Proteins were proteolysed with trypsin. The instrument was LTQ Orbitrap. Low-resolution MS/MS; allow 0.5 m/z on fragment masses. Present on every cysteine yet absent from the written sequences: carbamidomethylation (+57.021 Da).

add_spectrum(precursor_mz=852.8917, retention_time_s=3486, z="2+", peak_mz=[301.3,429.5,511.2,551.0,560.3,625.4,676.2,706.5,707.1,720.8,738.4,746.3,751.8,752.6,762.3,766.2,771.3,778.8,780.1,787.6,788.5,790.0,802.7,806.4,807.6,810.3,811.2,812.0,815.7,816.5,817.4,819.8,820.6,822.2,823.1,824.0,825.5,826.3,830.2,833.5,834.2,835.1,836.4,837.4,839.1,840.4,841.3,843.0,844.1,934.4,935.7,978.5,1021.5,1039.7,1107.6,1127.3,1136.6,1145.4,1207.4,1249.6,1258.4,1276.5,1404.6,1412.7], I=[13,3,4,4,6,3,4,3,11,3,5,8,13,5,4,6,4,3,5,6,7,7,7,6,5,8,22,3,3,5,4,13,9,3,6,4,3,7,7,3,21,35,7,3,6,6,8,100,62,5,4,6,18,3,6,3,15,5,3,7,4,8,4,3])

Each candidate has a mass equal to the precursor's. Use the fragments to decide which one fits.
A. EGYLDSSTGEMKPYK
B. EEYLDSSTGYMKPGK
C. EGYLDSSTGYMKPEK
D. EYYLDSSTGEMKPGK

Pick D, EYYLDSSTGEMKPGK.

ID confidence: 99%
Ions assigned: 301.3 is y3; 560.3 is y5; 746.3 is y7; 934.4 is y9; 1021.5 is y10; 511.2 is y10(2+); 1136.6 is y11; 1249.6 is y12; 625.4 is y12(2+); 1412.7 is y13; 707.1 is y13(2+); 788.5 is y14(2+); 771.3 is b6; 1145.4 is b10; 1276.5 is b11; 1404.6 is b12; 751.8 is b13(2+); 840.4 is b7-H2O; 1258.4 is b11-H2O